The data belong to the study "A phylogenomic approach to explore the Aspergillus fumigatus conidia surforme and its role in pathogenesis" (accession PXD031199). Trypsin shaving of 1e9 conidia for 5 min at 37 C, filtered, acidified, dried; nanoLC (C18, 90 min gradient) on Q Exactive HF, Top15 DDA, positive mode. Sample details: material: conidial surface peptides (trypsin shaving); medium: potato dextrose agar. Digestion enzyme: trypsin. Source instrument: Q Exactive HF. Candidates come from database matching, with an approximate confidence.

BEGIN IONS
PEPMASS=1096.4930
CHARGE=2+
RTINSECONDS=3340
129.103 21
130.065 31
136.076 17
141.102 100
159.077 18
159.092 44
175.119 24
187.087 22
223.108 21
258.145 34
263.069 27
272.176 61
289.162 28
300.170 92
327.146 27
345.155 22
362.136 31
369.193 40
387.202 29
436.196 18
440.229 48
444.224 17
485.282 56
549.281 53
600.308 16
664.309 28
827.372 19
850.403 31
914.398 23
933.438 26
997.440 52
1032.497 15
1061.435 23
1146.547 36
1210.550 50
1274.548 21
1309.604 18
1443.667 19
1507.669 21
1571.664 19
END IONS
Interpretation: IWSSVDMVNVM[Oxidation]SYDLM[Oxidation]NR, very high
PTMs: oxidation on M11 and oxidation on M16
Chemical formula: C93H146N24O31S3
Calculated monoisotopic mass: 2190.9748 Da
Precursor error: -1.5 ppm
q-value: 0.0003
Precursor neutral mass: 2190.971 Da
Stretches of unproven order: I1-W2, S4-V8, N9-V10
Labelled peaks:
- y(1) +R, 175.119
- y(2) +N, 289.162
- y(3) +M[Oxidation], 436.196
- y(4) +L, 549.281
- y(5) +D, 664.309
- y(6) +Y, 827.372
- y(7) +S, 914.398
- y(8) +M[Oxidation], 1061.435
- y(10) +NV, 1274.548
- b(2) +IW, 300.170
- b(3) +S, 387.202
- y(4)-64, 485.282
- y(5)-64, 600.308
- y(7)-64, 850.403
- y(8)-64, 997.440
- y(10)-64, 1210.550
- b(3)-18, 369.193
- a(2), 272.176
- int. MVNV, 444.224
- Imm-Y, 136.076
- Imm-W, 159.092